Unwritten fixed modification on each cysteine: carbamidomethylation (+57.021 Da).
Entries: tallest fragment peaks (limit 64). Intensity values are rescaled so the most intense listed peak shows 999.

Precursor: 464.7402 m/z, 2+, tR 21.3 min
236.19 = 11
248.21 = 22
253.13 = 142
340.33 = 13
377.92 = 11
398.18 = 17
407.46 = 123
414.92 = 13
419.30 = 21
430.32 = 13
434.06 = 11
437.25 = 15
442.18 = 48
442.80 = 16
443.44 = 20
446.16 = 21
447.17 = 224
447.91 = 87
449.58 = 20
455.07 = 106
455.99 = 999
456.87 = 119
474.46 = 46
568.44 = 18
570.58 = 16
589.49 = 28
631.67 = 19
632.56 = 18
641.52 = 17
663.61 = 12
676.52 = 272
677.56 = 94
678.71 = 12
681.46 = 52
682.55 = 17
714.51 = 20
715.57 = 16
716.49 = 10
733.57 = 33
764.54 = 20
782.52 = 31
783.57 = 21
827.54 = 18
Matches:
1. DHSDIITK, probability 99%
Calculated monoisotopic mass: 927.4662 Da | Matched intensity: 64% | Bonds covered: 6 of 7 | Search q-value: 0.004 | Measured neutral mass: 927.466 Da
Marked peaks:
ion	m/z
y2	248.21
y4	474.46
y5	589.49
y6	676.52
y7²⁺	407.46
b2	253.13
b6	681.46
b7	782.52
b7-H2O	764.54
p-H2O²⁺	455.99
y6+i	677.56
b6+i	682.55

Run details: Species in the dataset: Mycoplasmoides genitalium G37 and Mycoplasma mycoides subsp. capri str. GM12. Sample details: strain: JCVI-Syn3A; material: membrane-enriched cell fraction; genotype: synthetic minimal genome; medium: SP4 medium with 3 mg/mL maltose; time: stationary phase; extract: trypsin/Lys-C digest, C18 cleanup. Proteins were proteolysed with trypsin. The spectra were recorded on LTQ Orbitrap Velos Pro. Low-resolution MS/MS; allow 0.5 m/z on fragment masses.